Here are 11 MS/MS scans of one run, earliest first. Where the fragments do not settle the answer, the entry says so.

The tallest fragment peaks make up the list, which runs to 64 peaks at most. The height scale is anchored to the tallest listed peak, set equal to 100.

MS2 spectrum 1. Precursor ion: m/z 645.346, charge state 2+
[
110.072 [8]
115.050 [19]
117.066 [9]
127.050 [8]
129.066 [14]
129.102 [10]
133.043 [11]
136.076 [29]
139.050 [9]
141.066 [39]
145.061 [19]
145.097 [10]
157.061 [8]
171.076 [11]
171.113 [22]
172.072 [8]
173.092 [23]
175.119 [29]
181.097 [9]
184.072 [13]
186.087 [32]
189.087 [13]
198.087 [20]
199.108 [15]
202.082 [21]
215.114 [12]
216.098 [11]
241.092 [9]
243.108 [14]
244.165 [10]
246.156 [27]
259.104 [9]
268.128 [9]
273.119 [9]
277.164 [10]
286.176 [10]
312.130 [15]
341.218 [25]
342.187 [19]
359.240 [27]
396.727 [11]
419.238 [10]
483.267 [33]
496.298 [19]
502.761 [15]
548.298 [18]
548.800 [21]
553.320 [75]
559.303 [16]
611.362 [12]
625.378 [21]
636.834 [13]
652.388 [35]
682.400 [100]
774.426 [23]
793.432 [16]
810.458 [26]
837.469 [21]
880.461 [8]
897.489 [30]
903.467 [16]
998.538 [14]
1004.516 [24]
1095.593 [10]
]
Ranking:
1. TALTEYKPRPN | 99%
Bonds covered: 6 of 10 | Specificity: one end was not made by the enzyme
Fragment matches:
115.050  y1-H2O
136.076  imm. Y
145.097  a2
173.092  b2
286.176  b3
483.267  y4
502.761  y8 2+
559.303  y9 2+
611.362  y5
636.834  prec-NH3 2+
774.426  y6
903.467  y7
1004.516  y8

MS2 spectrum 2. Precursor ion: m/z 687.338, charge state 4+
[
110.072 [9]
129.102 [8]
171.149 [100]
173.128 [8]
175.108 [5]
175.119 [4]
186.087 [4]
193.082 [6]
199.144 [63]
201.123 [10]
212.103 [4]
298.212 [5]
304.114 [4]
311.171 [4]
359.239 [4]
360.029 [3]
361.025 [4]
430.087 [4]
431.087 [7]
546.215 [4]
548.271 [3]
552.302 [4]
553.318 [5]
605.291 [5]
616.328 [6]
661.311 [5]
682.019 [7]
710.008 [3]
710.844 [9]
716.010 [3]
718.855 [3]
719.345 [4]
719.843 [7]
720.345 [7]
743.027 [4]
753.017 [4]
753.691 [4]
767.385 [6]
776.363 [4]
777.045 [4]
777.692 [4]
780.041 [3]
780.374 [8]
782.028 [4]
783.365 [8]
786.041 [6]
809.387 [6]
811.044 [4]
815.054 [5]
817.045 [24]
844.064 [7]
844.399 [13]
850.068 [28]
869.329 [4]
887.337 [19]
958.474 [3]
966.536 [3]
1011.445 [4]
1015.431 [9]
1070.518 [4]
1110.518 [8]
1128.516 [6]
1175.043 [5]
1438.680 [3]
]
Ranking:
1. VVVTSDAEHK(+114.04)QPNVIKPEDHSESS | 90%
Bonds covered: 10 of 23 | Specificity: one end was not made by the enzyme
Fragment matches:
110.072  imm. H
171.149  a2
173.128  internal VT-CO
193.082  y2
199.144  b2
201.123  internal VT
212.103  internal PN
298.212  b3
304.114  y3-H2O
311.171  internal PNV
546.215  y5
605.291  y11-H2O 2+
710.844  y13-H2O 2+
716.010  y18 3+
719.843  y13 2+
720.345  y13 2+ isotope
783.365  y20 3+
817.045  y21 3+
850.068  y22 3+
869.329  y8-H2O
887.337  y8
1015.431  y9
1128.516  y10
1438.680  y13

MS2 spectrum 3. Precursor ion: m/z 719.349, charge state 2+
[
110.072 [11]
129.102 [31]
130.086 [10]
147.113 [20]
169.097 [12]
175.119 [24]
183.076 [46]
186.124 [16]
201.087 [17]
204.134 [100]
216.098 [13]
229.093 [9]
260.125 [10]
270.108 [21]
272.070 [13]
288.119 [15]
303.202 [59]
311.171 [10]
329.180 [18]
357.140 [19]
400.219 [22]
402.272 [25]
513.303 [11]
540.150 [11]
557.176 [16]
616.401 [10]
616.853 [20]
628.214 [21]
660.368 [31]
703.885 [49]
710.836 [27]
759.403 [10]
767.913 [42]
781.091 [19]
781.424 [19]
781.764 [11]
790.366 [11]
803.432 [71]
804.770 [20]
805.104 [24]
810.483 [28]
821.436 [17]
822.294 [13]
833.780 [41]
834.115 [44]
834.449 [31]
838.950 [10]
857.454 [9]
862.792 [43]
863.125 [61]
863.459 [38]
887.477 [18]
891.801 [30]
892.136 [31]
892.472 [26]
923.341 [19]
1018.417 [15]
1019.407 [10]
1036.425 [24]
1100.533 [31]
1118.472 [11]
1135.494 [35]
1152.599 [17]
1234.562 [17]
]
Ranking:
1. C(+39.99)AGGNNAGHTIVVGK | 70%
Fragment matches:
110.072  imm. H
129.102  y1-H2O
130.086  y1-NH3
147.113  y1
186.124  y2-H2O
204.134  y2
229.093  internal GGN
272.070  b3
303.202  y3
402.272  y4
540.150  b6-NH3
557.176  b6
616.401  y6
628.214  b7
710.836  prec-NH3 2+
810.483  y8
822.294  b9
923.341  b10
1018.417  b11-H2O
1019.407  b11-NH3
1036.425  b11
1118.472  b12-NH3
1135.494  b12
1234.562  b13

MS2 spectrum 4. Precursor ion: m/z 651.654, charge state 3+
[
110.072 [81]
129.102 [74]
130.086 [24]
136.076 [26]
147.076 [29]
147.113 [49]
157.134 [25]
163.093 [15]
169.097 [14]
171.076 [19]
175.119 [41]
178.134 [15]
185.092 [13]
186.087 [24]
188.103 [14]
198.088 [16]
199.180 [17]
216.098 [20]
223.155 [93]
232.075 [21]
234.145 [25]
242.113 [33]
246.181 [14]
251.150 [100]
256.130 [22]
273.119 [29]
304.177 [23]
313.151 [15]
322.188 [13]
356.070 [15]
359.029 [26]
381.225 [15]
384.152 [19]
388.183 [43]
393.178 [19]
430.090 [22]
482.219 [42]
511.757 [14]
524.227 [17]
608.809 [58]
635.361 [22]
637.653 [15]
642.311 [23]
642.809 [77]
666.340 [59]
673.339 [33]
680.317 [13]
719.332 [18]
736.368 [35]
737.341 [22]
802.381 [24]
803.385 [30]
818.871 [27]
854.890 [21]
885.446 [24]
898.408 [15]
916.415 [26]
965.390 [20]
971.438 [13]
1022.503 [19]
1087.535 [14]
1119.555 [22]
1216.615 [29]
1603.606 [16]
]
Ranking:
1. HLAC(+57.02)PASPPHYQYNAVK | 99%
Bonds covered: 11 of 16 | Specificity: one end was not made by the enzyme
Fragment matches:
110.072  imm. H
129.102  y1-H2O
130.086  y1-NH3
136.076  imm. Y
147.113  y1
169.097  internal PA
185.092  internal SP
186.087  internal NA
223.155  a2
232.075  internal AC(+57.02)
246.181  y2
251.150  b2
256.130  internal PAS
304.177  b3-H2O
322.188  b3
482.219  b4
511.757  y8 2+
608.809  y10 2+
680.317  b12 2+
719.332  b7-H2O
736.368  y13 2+
737.341  b7
818.871  b14 2+
885.446  y7
1022.503  y8
1119.555  y9
1216.615  y10

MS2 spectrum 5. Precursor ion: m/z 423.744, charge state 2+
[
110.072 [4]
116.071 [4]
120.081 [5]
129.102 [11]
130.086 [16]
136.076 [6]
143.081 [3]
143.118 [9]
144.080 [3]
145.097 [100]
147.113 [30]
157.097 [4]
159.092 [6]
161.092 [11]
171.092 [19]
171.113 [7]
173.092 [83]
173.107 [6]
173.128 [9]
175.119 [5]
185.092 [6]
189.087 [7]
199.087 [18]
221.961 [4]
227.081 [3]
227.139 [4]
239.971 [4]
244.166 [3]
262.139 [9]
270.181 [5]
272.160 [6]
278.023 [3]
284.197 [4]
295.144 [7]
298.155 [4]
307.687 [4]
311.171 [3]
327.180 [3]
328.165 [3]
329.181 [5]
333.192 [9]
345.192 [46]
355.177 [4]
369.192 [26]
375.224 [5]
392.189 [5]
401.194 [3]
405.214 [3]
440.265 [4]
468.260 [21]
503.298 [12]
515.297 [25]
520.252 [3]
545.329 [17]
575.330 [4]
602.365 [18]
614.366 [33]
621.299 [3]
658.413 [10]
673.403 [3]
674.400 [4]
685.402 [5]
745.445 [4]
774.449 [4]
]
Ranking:
1. ATAVGK(+114.04)GK at M+1 | 90%
Bonds covered: 5 of 7
Fragment matches:
129.102  y1-H2O
130.086  y1-NH3
145.097  a2
147.113  y1
173.092  b2
272.160  internal TAV
329.181  internal TAVG
503.298  y4
602.365  y5
673.403  y6
774.449  y7

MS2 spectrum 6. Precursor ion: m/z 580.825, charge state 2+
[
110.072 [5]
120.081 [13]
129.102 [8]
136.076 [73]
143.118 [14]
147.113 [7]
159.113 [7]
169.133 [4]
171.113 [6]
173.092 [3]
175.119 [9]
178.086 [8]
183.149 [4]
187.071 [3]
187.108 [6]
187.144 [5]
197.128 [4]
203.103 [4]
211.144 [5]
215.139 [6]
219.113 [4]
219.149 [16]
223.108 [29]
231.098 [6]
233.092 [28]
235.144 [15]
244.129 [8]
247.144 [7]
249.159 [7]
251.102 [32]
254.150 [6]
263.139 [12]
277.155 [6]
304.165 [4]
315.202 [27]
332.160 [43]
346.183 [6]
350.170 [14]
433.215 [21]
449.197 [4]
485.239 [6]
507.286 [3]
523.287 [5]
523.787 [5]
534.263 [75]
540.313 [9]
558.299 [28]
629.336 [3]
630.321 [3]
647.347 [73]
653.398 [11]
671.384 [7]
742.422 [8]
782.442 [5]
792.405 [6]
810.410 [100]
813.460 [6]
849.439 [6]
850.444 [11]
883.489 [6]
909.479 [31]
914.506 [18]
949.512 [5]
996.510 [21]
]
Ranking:
1. FVTAAIPASQR | 90%
Bonds covered: 7 of 10 | Specificity: one end was not made by the enzyme
Fragment matches:
120.081  imm. F
175.119  y1
219.149  a2
247.144  b2
507.286  y10 2+
558.299  y5
671.384  y6
742.422  y7
813.460  y8
914.506  y9

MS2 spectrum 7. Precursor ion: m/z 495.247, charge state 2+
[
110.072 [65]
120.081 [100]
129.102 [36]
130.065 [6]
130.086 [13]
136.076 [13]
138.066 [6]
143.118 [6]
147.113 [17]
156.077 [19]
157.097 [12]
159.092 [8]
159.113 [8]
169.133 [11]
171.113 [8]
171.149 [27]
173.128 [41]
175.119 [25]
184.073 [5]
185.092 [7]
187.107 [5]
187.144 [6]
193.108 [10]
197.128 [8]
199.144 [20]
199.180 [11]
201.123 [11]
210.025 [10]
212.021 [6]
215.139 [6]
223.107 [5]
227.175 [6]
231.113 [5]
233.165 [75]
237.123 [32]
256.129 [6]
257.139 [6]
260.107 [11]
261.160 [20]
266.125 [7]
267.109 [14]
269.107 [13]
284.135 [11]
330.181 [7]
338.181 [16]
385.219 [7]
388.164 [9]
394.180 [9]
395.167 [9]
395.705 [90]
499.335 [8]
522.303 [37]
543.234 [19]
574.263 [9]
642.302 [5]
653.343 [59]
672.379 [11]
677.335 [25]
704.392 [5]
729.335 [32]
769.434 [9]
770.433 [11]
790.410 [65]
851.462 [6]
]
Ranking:
1. FLSVMQQH | 90%
Bonds covered: 5 of 7 | Specificity: one end was not made by the enzyme
Fragment matches:
110.072  imm. H
120.081  imm. F
138.066  y1-H2O
156.077  y1
233.165  a2
261.160  b2
266.125  y2-H2O
267.109  y2-NH3
284.135  y2
330.181  b3-H2O
388.164  internal MQQ
394.180  y3-H2O
395.167  y3-NH3
543.234  y4
642.302  y5
729.335  y6

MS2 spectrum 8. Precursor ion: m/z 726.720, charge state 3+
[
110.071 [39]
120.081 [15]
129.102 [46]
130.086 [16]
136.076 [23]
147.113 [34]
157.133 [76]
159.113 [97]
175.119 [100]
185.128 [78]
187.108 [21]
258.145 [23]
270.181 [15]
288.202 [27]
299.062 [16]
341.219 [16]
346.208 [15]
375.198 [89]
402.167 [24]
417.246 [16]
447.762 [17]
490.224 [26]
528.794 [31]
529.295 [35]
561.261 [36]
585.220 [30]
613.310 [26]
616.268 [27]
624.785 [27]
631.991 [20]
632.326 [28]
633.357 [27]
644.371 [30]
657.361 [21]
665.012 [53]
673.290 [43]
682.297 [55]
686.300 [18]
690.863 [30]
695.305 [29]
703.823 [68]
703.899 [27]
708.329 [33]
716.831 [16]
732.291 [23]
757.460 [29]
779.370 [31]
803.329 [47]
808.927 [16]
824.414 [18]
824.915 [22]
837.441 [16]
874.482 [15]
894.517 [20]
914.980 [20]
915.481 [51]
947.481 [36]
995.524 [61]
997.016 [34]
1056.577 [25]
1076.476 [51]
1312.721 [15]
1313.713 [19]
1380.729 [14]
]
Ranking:
1. AIVGYGHVGDSNLHINIAAQK at M+1 | 99%
Bonds covered: 13 of 20
Fragment matches:
110.071  imm. H
129.102  y1-H2O
130.086  y1-NH3
136.076  imm. Y
147.113  y1
157.133  a2
185.128  b2
258.145  y2-NH3
270.181  internal IVG
341.219  b4
346.208  y3
417.246  y4
447.762  y8 2+
631.991  y18 3+
632.326  y18 3+ isotope
644.371  y6
665.012  y19 3+
690.863  y13 2+
757.460  y7
808.927  y15 2+
824.414  b16 2+
824.915  b16 2+ isotope
837.441  y16 2+
894.517  y8
947.481  y18 2+
997.016  y19 2+
1380.729  y13

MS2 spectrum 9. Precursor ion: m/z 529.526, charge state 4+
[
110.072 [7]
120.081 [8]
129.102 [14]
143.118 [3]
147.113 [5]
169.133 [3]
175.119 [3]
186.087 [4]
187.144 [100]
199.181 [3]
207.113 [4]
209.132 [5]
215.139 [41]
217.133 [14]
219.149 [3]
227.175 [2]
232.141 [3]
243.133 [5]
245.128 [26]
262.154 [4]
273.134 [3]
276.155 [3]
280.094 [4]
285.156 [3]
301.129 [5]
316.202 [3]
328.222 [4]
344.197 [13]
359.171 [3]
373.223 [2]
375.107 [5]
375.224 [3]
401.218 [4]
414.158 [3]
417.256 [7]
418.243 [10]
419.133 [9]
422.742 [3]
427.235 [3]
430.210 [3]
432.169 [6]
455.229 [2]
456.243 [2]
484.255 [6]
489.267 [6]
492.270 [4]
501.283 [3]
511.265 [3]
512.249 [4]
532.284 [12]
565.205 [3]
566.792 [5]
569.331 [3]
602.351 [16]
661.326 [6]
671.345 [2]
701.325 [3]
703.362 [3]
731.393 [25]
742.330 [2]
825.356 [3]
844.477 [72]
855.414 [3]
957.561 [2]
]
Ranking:
1. HYMPVNLKPFNLEN(+0.98)GKGR | 98%
Bonds covered: 11 of 17
Fragment matches:
110.072  imm. H
120.081  imm. F
175.119  y1
209.132  y4 2+
232.141  y2
273.134  a2
301.129  b2
414.158  b3-H2O
417.256  y4
432.169  b3
532.284  y5
566.792  y10 2+
661.326  y6
671.345  b11 2+
742.330  b6
855.414  b7

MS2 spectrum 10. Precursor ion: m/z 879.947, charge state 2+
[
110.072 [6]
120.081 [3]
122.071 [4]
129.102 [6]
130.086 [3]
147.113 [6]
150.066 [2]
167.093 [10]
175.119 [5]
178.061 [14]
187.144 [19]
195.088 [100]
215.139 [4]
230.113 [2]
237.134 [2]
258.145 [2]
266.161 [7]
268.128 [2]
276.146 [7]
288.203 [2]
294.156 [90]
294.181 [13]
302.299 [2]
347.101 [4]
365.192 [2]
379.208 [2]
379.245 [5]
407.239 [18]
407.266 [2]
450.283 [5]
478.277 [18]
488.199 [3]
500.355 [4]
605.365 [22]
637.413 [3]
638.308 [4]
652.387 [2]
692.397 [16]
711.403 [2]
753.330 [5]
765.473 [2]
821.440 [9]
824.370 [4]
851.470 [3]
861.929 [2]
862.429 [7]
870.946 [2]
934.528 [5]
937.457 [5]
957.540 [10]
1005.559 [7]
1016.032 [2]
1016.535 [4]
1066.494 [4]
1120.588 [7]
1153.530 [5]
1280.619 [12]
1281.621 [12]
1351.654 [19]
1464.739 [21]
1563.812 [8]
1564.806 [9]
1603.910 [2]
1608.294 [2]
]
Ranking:
1. GHVLAC(+57.02)DALESPTLFK at M+1 | 99%
Bonds covered: 13 of 15
Fragment matches:
110.072  imm. H
120.081  imm. F
129.102  y1-H2O
130.086  y1-NH3
147.113  y1
167.093  a2
187.144  internal TL-CO
195.088  b2
215.139  internal TL
237.134  internal HV
266.161  a3
276.146  b3-H2O
294.156  b3
294.181  y2
347.101  internal AC(+57.02)D
379.245  a4
407.239  b4
407.266  y3
450.283  a5
478.277  b5
605.365  y5
638.308  b6
692.397  y6
753.330  b7
821.440  y7
824.370  b8
934.528  y8
937.457  b9
1005.559  y9
1066.494  b10
1120.588  y10
1153.530  b11
1280.619  y11
1281.621  y11 isotope
1563.812  y14
1564.806  y14 isotope

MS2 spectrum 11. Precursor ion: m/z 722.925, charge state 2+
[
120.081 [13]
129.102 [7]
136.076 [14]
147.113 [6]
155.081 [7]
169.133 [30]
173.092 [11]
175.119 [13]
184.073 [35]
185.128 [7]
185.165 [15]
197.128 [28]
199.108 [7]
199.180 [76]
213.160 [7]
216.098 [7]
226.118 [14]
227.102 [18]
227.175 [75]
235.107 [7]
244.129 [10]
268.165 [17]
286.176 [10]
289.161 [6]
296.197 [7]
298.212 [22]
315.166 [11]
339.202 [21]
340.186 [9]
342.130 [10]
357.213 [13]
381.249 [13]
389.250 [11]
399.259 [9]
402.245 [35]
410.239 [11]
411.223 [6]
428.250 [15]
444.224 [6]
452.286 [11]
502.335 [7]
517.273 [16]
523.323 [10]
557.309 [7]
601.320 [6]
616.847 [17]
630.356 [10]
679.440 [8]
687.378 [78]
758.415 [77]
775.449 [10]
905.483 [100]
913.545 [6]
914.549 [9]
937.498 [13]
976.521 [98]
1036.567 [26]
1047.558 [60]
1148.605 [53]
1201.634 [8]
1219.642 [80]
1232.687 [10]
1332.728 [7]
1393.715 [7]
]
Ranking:
1. LVPVVDTLALGYGK | 60%
Fragment matches:
129.102  y1-H2O
136.076  imm. Y
147.113  y1
185.165  a2
213.160  b2
616.847  y12 2+
937.498  y9
1036.567  y10
1232.687  y12

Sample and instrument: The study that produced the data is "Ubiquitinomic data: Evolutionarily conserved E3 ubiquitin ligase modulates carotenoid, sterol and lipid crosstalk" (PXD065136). The biological material was derived from Phaffia rhodozyma. Sample details: strain: CBS 6938; genotype: wild type; material: cells; time: 12 h culture; extract: K-ε-GG ubiquitin remnant peptide enrichment. Digestion of the proteins employed trypsin. Fragmentation: HCD; instrument: Q Exactive HF-X.